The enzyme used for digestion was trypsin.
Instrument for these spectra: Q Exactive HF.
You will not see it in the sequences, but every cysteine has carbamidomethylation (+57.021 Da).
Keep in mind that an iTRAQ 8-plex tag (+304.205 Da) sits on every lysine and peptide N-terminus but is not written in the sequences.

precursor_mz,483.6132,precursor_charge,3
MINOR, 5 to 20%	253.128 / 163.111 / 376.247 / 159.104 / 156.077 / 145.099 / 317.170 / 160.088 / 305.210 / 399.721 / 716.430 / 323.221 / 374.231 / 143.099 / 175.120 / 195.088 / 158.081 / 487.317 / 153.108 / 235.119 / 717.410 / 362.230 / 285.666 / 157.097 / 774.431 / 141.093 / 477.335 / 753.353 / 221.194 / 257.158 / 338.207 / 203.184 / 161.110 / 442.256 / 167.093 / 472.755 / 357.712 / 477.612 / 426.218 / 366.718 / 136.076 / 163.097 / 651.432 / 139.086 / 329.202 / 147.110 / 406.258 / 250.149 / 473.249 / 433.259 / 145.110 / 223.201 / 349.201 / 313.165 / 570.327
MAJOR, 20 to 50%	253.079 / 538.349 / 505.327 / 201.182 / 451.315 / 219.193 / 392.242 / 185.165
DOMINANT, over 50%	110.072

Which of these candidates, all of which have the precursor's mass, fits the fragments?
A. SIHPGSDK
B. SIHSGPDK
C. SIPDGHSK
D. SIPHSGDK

SIPDGHSK, listed as C. The number of matched b and y ions is 5 for A, 5 for B, 9 for C and 5 for D.

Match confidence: 0.99
Explained peaks: 110.07 [imm H]; 305.21 [intact tag]; 329.20 [y3-H2O²⁺]; 338.21 [y3²⁺]; 357.71 [y4-H2O²⁺]; 366.72 [y4²⁺]; 392.24 [b1]; 451.32 [y1]; 472.76 [y6²⁺]; 477.34 [a2]; 477.61 [prec-H2O³⁺]; 487.32 [b2-H2O]; 505.33 [b2]; 538.35 [y2]; 717.41 [b4]; 774.43 [b5]